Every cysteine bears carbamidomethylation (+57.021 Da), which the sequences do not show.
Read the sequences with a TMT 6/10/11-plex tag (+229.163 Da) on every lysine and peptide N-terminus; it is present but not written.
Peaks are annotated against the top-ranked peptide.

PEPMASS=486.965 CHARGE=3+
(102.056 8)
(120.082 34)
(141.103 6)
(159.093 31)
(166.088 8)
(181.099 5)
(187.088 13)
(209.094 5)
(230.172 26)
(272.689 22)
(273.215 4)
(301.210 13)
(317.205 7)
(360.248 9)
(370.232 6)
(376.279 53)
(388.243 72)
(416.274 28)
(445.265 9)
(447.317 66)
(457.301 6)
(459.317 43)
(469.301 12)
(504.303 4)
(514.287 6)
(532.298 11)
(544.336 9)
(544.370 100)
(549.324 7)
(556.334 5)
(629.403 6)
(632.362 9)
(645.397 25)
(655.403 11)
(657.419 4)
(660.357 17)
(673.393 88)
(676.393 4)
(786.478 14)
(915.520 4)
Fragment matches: immonium E = 102.056, immonium W = 159.093, whole tag = 230.172, y3^2 = 272.689, a1 = 273.215, b1 = 301.210, a2 = 360.248, b2-H2O = 370.232, y1 = 376.279, b2 = 388.243, y2 = 447.317, a3 = 459.317, b3-H2O = 469.301, y3 = 544.370, a4 = 645.397, y4-H2O = 655.403, b4 = 673.393, b5 = 786.478, b6 = 915.520
Top hit: ASVWIEPAK
Probability: 99%
Next best: none found
PTMs: only the fixed ones | Chemical formula: C63[13C]8H113N13[15N]2O17 | Explained intensity: 75% | From protein: Uncharacterized protein (Dhaf_0247, B8G0P6) | Protein's organism: Desulfitobacterium hafniense | Neutral mass: 1457.873 Da | Order taken from the database: V3-W4

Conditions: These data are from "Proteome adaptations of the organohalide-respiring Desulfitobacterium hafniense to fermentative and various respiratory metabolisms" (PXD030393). Origin (species): Desulfitobacterium hafniense DCB-2. Recorded for this sample: strain: DCB-2; material: cells; extract: OFF-Gel peptide fraction; fraction: 07. enzyme=trypsin. Setup: Orbitrap Fusion Lumos, HCD.